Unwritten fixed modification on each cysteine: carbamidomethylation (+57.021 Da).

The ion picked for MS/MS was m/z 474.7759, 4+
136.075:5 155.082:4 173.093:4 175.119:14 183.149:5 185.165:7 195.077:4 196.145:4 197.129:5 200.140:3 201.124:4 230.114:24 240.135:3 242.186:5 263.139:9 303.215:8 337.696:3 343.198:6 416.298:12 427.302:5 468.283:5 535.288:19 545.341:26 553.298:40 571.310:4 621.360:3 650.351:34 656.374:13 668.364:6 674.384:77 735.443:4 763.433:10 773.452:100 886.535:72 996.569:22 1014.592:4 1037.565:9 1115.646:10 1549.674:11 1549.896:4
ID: EALKEPITQIVEEIKR (99%)
Formula: C84H146N22O27 | Matched intensity: 79% | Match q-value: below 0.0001 | Source protein: Cell shape-determining protein MreB (mreB, A0A0B7GWY9) | Residues: 251-266 | Neutral mass: 1895.074 Da
Annotated peaks: {"173.093": "a2", "175.119": "y1", "200.140": "y3-NH3²⁺", "230.114": "int TQ", "242.186": "int LK", "303.215": "y2", "337.696": "y5²⁺", "343.198": "int ITQ", "416.298": "y3", "468.283": "int LKEP", "545.341": "y4", "553.298": "b5-H2O", "571.310": "b5", "650.351": "b6-H2O", "656.374": "y5-H2O", "668.364": "b6", "674.384": "y5", "763.433": "b7-H2O", "773.452": "y6", "886.535": "y7", "1014.592": "y8", "1115.646": "y9"}

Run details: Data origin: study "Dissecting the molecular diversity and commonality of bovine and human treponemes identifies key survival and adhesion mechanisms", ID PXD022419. Experimental condition: organism: Treponema phagedenis; material: cell pellet. The digesting enzyme was trypsin. MS instrument: Q Exactive.